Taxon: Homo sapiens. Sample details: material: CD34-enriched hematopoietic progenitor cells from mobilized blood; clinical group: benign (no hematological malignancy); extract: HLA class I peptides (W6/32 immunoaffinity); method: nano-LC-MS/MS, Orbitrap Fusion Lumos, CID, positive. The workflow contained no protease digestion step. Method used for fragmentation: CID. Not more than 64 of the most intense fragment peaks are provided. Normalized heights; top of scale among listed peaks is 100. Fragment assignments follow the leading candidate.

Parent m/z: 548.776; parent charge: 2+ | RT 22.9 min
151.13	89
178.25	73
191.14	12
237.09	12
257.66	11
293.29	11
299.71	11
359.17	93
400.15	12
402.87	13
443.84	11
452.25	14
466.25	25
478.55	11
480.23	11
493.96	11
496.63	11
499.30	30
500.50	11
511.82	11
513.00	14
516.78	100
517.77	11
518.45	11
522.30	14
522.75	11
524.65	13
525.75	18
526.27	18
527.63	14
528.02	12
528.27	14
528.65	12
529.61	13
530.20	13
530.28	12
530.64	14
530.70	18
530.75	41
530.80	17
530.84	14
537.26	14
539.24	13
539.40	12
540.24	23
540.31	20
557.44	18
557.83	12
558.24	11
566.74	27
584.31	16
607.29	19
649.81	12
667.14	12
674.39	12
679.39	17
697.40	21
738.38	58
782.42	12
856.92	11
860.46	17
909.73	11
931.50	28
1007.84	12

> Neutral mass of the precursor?
1095.537 Da, the result of (m/z minus 1.00728) times 2.

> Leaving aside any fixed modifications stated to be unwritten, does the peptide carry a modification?
Yes, oxidation on M9.

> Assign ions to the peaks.
precursor-CH4SO++ at 516.78; b3 at 359.17; y6 at 738.38; b8 at 931.50; b8++ at 466.25; b6 at 697.40; b6-H2O at 679.39; b7 at 860.46; b5 at 584.31; y6-CH4SO at 674.39; y2 at 237.09; y3 at 400.15

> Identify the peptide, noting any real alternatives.
SRDPKLYAM[Oxidation] - 0.99

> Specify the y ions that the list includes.
y2, y3 and y6.

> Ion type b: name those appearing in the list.
b3, b5, b6, b7 and b8.